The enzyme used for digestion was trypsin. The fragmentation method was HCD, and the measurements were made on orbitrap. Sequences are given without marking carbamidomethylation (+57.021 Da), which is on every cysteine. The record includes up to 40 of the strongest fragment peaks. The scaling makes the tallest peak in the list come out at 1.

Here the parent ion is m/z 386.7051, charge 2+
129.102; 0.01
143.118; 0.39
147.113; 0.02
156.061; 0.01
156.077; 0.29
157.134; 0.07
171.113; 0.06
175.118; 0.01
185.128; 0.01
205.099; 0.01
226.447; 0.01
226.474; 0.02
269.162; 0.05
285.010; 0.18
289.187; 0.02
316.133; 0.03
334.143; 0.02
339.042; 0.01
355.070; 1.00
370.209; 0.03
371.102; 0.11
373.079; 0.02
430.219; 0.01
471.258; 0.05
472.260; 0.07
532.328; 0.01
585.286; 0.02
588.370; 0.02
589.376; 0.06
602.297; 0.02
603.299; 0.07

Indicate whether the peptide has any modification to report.
No, none to report.

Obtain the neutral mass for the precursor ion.
It is 771.396 Da, since (m/z − 1.00728) × 2 gives that value.

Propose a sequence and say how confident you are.
GLMTTIH [confident, 99%]

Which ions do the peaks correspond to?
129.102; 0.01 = none
143.118; 0.39 = a2
147.113; 0.02 = none
156.061; 0.01 = none
156.077; 0.29 = y1
157.134; 0.07 = none
171.113; 0.06 = b2
175.118; 0.01 = none
185.128; 0.01 = none
205.099; 0.01 = none
226.447; 0.01 = none
226.474; 0.02 = none
269.162; 0.05 = y2
285.010; 0.18 = none
289.187; 0.02 = none
316.133; 0.03 = int MTT-H2O
334.143; 0.02 = int MTT
339.042; 0.01 = none
355.070; 1.00 = none
370.209; 0.03 = y3
371.102; 0.11 = none
373.079; 0.02 = none
430.219; 0.01 = none
471.258; 0.05 = y4
472.260; 0.07 = none
532.328; 0.01 = none
585.286; 0.02 = none
588.370; 0.02 = none
589.376; 0.06 = none
602.297; 0.02 = y5
603.299; 0.07 = none

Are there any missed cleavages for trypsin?
No.

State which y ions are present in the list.
y1, y2, y3, y4 and y5.

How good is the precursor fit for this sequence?
The m/z calculates to 386.7047, so the error is +1.0 ppm.